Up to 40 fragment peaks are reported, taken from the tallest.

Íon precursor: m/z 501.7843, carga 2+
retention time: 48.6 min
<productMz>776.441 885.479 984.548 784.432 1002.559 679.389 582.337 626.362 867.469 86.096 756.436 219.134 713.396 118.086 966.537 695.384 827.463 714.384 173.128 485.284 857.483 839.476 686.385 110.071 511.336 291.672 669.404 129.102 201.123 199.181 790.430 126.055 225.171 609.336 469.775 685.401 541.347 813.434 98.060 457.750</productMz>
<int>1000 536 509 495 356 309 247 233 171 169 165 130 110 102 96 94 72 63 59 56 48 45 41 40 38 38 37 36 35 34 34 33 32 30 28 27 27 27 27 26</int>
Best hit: RLLGADSATV (99%)
PTMs: none
Precursor error: +3.5 ppm
Measured neutral mass: 1001.554 Da
Residues the ladder does not order: R1-A5
Matched peaks: 118.086 y1, 219.134 y2, 511.336 b5, 626.362 b6, 713.396 b7, 784.432 b8, 885.479 b9, 201.123 y2-H2O, 609.336 b6-NH3, 695.384 b7-H2O, 867.469 b9-H2O, 685.401 a7, 756.436 a8, 857.483 a9, 1002.559 prec, 86.096 immonium L/I

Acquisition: Sample from Homo sapiens. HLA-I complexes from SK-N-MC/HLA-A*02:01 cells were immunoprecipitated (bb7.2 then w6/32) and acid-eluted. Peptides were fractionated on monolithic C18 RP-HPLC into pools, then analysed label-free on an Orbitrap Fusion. Conditions of this sample: run type: fraction series; strain: SK-N-MC expressing HLA-A*02:01; material: cells; health: Ewing sarcoma; treatment: untreated; extract: HLA class I peptides (bb7.2 immunoprecipitation); fraction: 6. No protease digestion was performed before the peptides were measured. Note that the instrument was Orbitrap Fusion.